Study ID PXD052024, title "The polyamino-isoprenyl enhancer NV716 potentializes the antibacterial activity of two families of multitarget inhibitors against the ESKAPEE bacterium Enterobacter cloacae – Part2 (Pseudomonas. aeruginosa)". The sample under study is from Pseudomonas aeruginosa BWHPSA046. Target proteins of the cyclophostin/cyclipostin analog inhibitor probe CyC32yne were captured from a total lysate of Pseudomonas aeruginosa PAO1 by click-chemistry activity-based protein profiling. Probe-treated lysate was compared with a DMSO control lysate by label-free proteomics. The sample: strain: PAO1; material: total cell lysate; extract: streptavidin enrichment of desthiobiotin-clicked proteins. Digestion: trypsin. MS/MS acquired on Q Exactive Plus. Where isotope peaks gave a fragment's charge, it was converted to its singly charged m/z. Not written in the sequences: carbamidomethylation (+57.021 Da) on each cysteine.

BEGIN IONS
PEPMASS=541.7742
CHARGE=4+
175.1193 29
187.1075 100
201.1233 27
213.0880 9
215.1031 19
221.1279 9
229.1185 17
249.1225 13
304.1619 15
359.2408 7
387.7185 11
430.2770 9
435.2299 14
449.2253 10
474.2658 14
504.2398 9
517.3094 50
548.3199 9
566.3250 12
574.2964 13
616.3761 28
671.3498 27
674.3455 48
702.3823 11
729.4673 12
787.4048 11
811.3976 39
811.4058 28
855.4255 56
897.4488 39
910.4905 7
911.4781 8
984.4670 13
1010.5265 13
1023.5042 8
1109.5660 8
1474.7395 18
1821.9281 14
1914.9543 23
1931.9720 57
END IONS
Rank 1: DVQTFVDHIQAVHGIAEER, secure, 99%
Formula: C94H146N28O31
Monoisotopic mass: 2163.0709 Da
Error: -1.5 ppm
Backbone bonds with an ion: 11 of 18
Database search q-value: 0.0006
Stretches of unproven order: D1-V2, D7-I9, Q10-V12, G14-I15, A16-E17
Marked peaks: y1 at 175.1193, a2 at 187.1075, b2 at 215.1031, TF-CO internal at 221.1279, TF internal at 249.1225, y2 at 304.1619, y4 at 504.2398, y15+++ at 574.2964, y12-H2O++ at 671.3498, y6 at 674.3455, y14++ at 787.4048, y7 at 811.4058, y16++ at 911.4781, y10 at 1109.5660, y13 at 1474.7395, y16 at 1821.9281, y17-H2O at 1931.9720